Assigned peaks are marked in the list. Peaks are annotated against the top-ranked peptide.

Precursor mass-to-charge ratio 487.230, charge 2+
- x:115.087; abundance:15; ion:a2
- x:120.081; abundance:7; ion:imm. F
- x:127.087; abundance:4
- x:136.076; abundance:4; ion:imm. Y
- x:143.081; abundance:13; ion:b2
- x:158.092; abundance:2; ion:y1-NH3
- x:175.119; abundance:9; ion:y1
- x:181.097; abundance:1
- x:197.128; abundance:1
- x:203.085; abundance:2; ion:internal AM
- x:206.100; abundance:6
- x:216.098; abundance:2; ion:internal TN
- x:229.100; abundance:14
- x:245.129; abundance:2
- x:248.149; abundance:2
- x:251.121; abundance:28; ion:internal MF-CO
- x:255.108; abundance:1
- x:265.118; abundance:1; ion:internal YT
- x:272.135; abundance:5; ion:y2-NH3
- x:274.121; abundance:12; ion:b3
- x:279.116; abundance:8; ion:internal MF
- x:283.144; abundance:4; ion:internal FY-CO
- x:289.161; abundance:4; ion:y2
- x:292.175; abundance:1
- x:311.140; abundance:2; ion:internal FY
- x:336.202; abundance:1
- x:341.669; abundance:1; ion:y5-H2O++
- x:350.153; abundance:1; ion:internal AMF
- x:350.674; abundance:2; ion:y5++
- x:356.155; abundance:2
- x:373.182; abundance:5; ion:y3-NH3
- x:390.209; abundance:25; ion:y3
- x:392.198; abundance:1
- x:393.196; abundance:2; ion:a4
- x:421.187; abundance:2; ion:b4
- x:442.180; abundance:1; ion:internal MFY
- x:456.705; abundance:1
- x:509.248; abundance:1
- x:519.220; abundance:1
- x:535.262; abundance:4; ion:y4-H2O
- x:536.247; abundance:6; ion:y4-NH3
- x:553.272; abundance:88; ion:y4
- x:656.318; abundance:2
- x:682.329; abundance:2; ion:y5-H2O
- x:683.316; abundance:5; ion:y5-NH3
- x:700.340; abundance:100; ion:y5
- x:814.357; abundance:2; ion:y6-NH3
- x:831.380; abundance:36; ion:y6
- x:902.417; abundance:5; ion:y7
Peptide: AAMFYTNR
Conf.: secure, 99%
Other candidates: none
Modified residues: none; Calculated mass: 972.4487 Da; Matched intensity: 91%; Backbone bonds with an ion: 7 of 7; Observed mass: 972.445 Da; Order taken from the database: none

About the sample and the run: In terms of species, the sample is from Homo sapiens. The technique used to fragment the peptides was HCD.